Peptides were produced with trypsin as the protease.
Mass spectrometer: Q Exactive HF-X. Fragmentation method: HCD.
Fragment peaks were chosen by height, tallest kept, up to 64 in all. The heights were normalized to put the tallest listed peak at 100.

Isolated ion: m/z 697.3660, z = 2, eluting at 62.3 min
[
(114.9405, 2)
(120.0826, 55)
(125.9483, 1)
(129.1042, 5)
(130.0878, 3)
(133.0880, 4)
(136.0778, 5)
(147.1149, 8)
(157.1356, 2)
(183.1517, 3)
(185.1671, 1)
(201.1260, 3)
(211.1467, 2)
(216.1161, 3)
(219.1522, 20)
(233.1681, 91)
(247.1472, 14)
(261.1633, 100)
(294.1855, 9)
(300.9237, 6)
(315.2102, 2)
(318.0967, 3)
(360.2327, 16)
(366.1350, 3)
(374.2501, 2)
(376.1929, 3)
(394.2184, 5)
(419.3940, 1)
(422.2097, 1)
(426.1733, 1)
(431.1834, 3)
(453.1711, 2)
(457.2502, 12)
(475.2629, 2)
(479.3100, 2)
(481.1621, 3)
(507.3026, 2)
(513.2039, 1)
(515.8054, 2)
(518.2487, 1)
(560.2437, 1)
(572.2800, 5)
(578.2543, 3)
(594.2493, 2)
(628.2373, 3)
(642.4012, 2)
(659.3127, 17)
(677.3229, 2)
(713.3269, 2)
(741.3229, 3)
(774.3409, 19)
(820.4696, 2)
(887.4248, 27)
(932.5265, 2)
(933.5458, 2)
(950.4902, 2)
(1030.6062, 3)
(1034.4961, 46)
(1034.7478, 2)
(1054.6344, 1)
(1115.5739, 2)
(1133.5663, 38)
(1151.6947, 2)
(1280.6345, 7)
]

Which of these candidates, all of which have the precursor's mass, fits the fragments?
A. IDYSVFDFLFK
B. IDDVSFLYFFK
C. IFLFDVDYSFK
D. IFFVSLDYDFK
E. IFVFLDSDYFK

IFVFLDSDYFK, choice E.

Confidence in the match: 0.99
Ion assignments: Imm-F (120.0826) | y(1)-H2O (129.1042) | y(1)-NH3 (130.0878) | Imm-Y (136.0778) | y(1) (147.1149) | internal FV-CO (219.1522) | a(2) (233.1681) | internal FV (247.1472) | b(2) (261.1633) | y(2) (294.1855) | internal DSD (318.0967) | b(3) (360.2327) | internal SDY (366.1350) | internal FLD (376.1929) | internal FVF (394.2184) | internal DYF (426.1733) | internal LDSD (431.1834) | y(3) (457.2502) | internal VFLD (475.2629) | a(4) (479.3100) | internal DSDY (481.1621) | b(4) (507.3026) | internal SDYF (513.2039) | y(4) (572.2800) | y(5) (659.3127) | y(6) (774.3409) | y(7) (887.4248) | y(8) (1034.4961) | y(9) (1133.5663) | y(10) (1280.6345)